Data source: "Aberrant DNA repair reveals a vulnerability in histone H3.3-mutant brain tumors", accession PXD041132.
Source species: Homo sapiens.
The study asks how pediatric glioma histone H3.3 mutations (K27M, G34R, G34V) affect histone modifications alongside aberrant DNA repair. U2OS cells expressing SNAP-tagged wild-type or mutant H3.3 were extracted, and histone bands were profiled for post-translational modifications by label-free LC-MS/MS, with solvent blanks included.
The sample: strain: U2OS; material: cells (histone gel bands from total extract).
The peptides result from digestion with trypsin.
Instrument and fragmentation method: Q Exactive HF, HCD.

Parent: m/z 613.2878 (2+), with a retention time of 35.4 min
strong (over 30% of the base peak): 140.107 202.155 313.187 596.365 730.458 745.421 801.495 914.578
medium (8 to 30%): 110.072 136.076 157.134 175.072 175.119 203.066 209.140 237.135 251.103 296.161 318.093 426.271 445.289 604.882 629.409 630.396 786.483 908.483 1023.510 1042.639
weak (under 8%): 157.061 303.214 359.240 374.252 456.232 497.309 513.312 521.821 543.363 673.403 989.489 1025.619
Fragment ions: 136.076 -> immonium Y; 175.072 -> a2; 175.119 -> y1; 203.066 -> b2; 318.093 -> b3; 359.240 -> y2; 543.363 -> y3; 630.396 -> y4; 745.421 -> y5; 908.483 -> y6; 1023.510 -> y7
Candidate sequences:
1. SDDYDSK[+56.0262]K[+56.0262]R - 90%
Modified residues: propionylation on K7 and propionylation on K8
Formula: C51H80N14O21
Precursor mass error: -1.0 ppm
Organism: Homo sapiens
Residues whose order the peaks leave open: S1-D2